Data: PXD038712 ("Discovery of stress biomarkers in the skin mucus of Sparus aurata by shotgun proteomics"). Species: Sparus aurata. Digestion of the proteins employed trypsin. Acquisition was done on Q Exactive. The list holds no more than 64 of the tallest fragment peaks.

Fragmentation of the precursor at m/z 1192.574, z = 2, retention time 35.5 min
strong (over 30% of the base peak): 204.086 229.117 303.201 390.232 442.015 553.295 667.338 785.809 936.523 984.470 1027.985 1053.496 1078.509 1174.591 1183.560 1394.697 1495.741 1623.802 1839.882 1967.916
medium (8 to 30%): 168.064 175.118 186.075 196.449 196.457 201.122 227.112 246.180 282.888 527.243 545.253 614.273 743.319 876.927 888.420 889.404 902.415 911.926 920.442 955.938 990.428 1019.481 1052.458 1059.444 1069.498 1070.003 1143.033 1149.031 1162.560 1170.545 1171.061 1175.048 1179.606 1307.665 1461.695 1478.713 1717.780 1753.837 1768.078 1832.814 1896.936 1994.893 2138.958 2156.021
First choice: VETSGASEQTSQQDRLNYSGVK [secure, 99%]
Modified residues: none
Explained intensity: 65%
Bonds covered: 17 of 21
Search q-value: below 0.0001
Protein: Lysozyme g (LOC115585860, A0A671VMJ6)
Taxon: Sparus aurata
Order taken from the database: G5-A6, Q13-D14, R15-L16, V21-K22
Identified fragments: 246.18 is y2, 303.20 is y3, 390.23 is y4, 553.30 is y5, 667.34 is y6, 936.52 is y8, 1179.61 is y10, 1307.67 is y11, 1394.70 is y12, 1495.74 is y13, 1623.80 is y14, 876.93 is y15^2, 1839.88 is y16, 920.44 is y16^2, 1967.92 is y18, 984.47 is y18^2, 1027.99 is y19^2, 2156.02 is y20, 1078.51 is y20^2, 1143.03 is y21^2, 229.12 is b2, 545.25 is b6, 990.43 is b10, 1717.78 is b16, 1994.89 is b18, 2138.96 is b20, 1478.71 is y13-17, 911.93 is y16-17^2, 1019.48 is y19-17^2, 1069.50 is y20-18^2, 527.24 is b6-18, 614.27 is b7-18, 743.32 is b8-18, 1059.44 is b11-18, 201.12 is a2, 1183.56 is p-18^2, 1070.00 is y20-18^2 M+1